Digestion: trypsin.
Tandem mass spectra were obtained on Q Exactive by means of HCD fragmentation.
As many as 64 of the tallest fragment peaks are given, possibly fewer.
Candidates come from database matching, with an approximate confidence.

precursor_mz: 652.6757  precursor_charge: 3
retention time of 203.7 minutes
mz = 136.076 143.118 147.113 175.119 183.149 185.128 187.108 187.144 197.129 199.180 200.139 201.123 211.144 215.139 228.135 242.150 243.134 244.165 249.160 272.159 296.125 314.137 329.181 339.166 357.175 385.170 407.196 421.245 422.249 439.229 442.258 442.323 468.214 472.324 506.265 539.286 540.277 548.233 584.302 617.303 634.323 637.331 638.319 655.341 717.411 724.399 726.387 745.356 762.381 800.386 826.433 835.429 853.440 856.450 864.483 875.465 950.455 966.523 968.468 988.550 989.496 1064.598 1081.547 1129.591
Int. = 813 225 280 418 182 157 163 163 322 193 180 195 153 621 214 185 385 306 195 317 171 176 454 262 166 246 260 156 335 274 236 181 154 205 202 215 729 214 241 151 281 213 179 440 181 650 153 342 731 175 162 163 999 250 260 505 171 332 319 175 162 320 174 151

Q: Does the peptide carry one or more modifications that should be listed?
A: None to report.

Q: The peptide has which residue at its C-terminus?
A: It is lysine (K).

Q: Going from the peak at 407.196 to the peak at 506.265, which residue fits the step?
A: Here the gap is 99.069, a match for valine (V) with its residue mass of 99.068.

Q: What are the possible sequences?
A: QVQEVAPSELIQQVMEK 0.99

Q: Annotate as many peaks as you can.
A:
y1 147.113
a2 200.139
b2 228.135
int PSE-H2O 296.125
int PSE 314.137
b3-NH3 339.166
int VQE 357.175
int APSE 385.170
y3 407.196
b4-NH3 468.214
y4 506.265
b5 584.302
y5 634.323
b6-H2O 637.331
b6-NH3 638.319
b6 655.341
y6-NH3 745.356
y6 762.381
y7 875.465
b9-H2O 950.455
b9 968.468
y8 988.550
b10 1081.547

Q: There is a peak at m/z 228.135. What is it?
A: m/z 228.135 is assigned as b2, that is, the first 2 residues (QV), charge 1+.

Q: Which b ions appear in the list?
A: b2, b5, b6, b9 and b10.

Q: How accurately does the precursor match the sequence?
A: Since the calculated m/z is 652.6751, the error works out to +1.0 ppm.

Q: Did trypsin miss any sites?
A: None.